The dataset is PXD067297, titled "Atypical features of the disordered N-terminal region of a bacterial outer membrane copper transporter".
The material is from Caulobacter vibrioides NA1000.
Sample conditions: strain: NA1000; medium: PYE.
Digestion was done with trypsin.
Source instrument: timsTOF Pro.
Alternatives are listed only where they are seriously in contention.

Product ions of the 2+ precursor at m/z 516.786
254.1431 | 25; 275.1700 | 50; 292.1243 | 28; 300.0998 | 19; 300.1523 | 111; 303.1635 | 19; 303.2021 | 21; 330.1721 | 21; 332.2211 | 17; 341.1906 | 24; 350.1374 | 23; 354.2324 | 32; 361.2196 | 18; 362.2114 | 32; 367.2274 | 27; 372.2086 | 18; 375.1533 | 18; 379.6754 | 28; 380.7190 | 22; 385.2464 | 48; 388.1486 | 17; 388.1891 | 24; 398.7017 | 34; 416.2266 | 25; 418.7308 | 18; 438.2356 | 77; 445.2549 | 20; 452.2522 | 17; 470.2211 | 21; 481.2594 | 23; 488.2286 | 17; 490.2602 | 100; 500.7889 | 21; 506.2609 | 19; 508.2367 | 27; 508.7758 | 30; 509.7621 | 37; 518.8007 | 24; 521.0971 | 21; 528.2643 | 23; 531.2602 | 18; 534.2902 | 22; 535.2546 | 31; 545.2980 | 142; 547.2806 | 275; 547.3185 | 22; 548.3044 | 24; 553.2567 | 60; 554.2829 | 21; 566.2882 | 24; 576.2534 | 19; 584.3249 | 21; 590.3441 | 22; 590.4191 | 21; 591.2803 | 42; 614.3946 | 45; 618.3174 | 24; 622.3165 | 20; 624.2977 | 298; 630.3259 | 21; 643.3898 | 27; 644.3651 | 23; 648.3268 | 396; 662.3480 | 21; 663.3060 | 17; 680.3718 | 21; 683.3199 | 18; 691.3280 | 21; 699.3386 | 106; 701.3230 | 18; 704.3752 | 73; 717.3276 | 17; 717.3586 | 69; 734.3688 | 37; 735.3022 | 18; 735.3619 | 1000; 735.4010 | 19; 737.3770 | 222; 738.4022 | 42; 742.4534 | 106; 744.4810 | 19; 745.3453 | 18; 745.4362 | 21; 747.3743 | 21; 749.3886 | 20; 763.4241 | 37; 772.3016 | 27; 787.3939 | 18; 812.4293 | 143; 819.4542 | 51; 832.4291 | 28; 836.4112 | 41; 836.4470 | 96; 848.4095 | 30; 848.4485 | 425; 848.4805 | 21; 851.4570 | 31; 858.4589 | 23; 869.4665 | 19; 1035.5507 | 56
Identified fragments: 735.3619 y7+, 848.4485 y8+, 648.3268 y6+, 547.2806 y5+, 490.2602 y4+, 717.3586 y7-H2O+, 385.2464 b4+, 367.2274 b4-H2O+, 858.4589 b9+, 630.3259 y6-H2O+, 361.2196 y3+, 375.1533 int. STGE
ID: ALISTGEVSR - very high
Chemical formula: C43H77N13O16
Bonds covered: 7 of 9
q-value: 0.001
Source protein: Arginine N-succinyltransferase, beta chain (CCNA_01678, A0A0H3CA03)
Neutral mass: 1031.557 Da
Cleavage: one end was not made by the enzyme